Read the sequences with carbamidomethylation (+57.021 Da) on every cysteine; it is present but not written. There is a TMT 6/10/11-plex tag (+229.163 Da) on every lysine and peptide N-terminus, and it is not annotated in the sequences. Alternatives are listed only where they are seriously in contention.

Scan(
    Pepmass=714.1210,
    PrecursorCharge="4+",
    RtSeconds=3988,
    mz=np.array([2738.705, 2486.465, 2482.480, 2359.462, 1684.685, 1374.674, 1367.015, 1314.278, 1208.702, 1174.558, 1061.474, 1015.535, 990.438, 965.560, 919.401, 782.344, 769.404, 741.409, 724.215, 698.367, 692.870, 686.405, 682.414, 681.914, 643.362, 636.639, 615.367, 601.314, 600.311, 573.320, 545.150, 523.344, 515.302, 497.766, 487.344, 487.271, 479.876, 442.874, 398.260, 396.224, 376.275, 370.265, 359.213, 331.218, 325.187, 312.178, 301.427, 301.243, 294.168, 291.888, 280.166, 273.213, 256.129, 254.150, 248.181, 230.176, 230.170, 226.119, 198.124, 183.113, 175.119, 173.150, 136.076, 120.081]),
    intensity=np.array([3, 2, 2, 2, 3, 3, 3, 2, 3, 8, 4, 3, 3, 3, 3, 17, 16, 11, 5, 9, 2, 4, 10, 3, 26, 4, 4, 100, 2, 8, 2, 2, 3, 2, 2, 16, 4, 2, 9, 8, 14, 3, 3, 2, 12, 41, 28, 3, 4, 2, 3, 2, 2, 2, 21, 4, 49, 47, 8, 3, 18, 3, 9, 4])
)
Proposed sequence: EGANPAPQVATTITVIAAHPEEDHR
ID confidence: very strong
Mods: only the fixed ones
Chemical formula: C120[13C]4H198N35[15N]O41
Matched intensity: 64%
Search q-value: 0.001
Protein: Inactive tyrosine-protein kinase PRAG1 (Prag1, Q571I4)
Protein positions: 442-466
Annotated peaks:
601.314,b4
230.170,intact tag
226.119,internal PQ
312.178,y2
175.119,y1
782.344,y6
487.271,b3
769.404,b6
325.187,internal PQV
741.409,a6
698.367,b5
1174.558,y10
198.124,internal PQ-CO
573.320,a4
396.224,internal APQV
294.168,y2-H2O
1061.474,y9
919.401,y7
990.438,y8
1374.674,y12
359.213,b1
331.218,a1

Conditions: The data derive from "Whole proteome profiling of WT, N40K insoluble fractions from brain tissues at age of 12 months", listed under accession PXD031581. The biological source of the sample is Mus musculus. Sample details: run type: fraction series; material: hippocampus; time: 12 months of age; extract: RIPA-insoluble fraction (8 M urea, 2% SDS); tmt mix: wild type and N40K transgenic; fraction: 33. Proteins were cut into peptides with trypsin. Spectra were recorded on Q Exactive HF using HCD fragmentation.